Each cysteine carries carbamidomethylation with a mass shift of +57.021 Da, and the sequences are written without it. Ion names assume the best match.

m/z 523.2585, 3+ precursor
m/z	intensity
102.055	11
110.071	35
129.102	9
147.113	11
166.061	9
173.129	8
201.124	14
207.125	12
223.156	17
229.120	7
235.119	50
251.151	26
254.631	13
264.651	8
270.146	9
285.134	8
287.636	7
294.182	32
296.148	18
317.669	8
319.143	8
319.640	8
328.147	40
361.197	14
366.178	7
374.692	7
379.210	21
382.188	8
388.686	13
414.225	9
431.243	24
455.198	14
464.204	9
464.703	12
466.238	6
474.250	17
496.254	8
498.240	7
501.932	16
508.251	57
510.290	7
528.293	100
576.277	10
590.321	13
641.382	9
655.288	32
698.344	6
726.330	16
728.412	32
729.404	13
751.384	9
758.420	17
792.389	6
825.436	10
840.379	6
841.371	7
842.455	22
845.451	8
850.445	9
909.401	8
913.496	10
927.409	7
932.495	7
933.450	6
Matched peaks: y1 at 147.113; y2 at 294.182; y3 at 431.243; y4 at 528.293; y4^2+ at 264.651; y5 at 641.382; y6 at 728.412; y7 at 842.455; y8 at 913.496; b2 at 251.151; b3 at 379.210; b4 at 508.251; b4^2+ at 254.631; b5 at 655.288; b5^2+ at 328.147; b6 at 726.330; b7 at 840.379; b8 at 927.409; b8^2+ at 464.204; y1-18 at 129.102; y7-17 at 825.436; b3-18 at 361.197; b5-18^2+ at 319.143; b5-17^2+ at 319.640; b8-18 at 909.401; b8-18^2+ at 455.198; a2 at 223.156; prec-64^3+ at 501.932; internal SL-28 at 173.129; internal SL at 201.124; internal PH-28 at 207.125; internal PH at 235.119; internal HF at 285.134; internal PHF at 382.188; imm E at 102.055; imm H at 110.071
Ranked matches:
* HLQEM(ox)ANSLPHFK: 99%
PTMs: oxidation on M5
Calculated mass: 1566.7613 Da
Error: -4.9 ppm
Observed mass: 1566.754 Da
Residues the ladder does not order: H1-L2

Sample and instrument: Taxon: Homo sapiens. The digesting enzyme was trypsin. Fragmentation mode: HCD.